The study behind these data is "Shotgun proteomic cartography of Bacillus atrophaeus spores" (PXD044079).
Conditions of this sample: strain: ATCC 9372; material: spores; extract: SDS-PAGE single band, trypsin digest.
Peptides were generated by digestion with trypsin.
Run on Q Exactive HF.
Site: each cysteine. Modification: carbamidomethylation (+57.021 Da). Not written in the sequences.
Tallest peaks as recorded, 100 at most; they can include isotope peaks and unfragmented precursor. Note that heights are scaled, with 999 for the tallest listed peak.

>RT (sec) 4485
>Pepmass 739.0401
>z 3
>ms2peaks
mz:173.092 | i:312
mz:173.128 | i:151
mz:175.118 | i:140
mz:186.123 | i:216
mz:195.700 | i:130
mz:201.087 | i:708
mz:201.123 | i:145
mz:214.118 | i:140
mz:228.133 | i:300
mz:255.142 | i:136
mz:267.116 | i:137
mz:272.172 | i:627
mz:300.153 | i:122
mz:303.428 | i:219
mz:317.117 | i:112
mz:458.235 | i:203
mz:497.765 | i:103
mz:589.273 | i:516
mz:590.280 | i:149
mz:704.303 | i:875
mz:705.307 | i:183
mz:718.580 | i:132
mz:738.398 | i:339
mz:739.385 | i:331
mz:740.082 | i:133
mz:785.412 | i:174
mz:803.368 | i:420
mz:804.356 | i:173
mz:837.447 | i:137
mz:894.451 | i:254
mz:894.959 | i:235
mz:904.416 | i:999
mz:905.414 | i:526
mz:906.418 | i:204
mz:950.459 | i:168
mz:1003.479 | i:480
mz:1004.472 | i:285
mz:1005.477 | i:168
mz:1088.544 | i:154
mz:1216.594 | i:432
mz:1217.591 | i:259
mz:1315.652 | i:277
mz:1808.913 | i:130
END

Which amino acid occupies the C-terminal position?
The residue is arginine (R).

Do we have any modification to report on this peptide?
None to report.

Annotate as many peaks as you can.
175.118 -> y1 +R, 272.172 -> y2 +P, 458.235 -> y4 +GE, 589.273 -> y5 +M, 704.303 -> y6 +D, 803.368 -> y7 +V, 904.416 -> y8 +T, 1003.479 -> y9 +V, 1216.594 -> y11 +NV, 1315.652 -> y12 +V, 894.451 -> y17++, 201.087 -> b2 +AE, 300.153 -> b3 +V, 255.142 -> y2-NH3, 173.092 -> a2, 173.128 -> int. VT-CO, 186.123 -> int. GK, 201.123 -> int. VT, 214.118 -> int. VN, 228.133 -> int. VQ, 590.280 -> y5 M+1, 705.307 -> y6 M+1, 894.959 -> y17++ M+1, 905.414 -> y8 M+1, 906.418 -> y8 M+2, 1217.591 -> y11 M+1

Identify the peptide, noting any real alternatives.
  AEVQTADGKVNVVTVDMGEPR (prob. 0.99)

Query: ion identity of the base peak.
m/z 904.416 is labelled y8, which refers to the last 8 residues (TVDMGEPR), charge 1+.